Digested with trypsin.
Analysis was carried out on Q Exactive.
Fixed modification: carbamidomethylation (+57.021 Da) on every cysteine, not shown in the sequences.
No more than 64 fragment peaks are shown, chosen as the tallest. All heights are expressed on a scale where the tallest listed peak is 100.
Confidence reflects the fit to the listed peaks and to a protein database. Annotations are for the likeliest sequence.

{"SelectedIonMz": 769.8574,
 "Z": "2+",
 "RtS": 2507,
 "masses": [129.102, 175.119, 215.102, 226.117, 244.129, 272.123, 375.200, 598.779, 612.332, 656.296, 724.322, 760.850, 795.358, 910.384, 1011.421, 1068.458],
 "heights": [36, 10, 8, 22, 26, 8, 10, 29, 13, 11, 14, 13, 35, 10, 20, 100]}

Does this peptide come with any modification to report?
Negative.

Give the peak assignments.
175.119 = y_1, 215.102 = VD internal, 244.129 = DK internal, 272.123 = GVD internal, 375.200 = y_3, 598.779 = y_11^2, 656.296 = y_12^2, 724.322 = y_6, 760.850 = prec-H2O^2, 795.358 = y_7, 910.384 = y_8, 1011.421 = y_9, 1068.458 = y_10

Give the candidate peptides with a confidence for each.
AGVDKGTDAGYEAER (confident)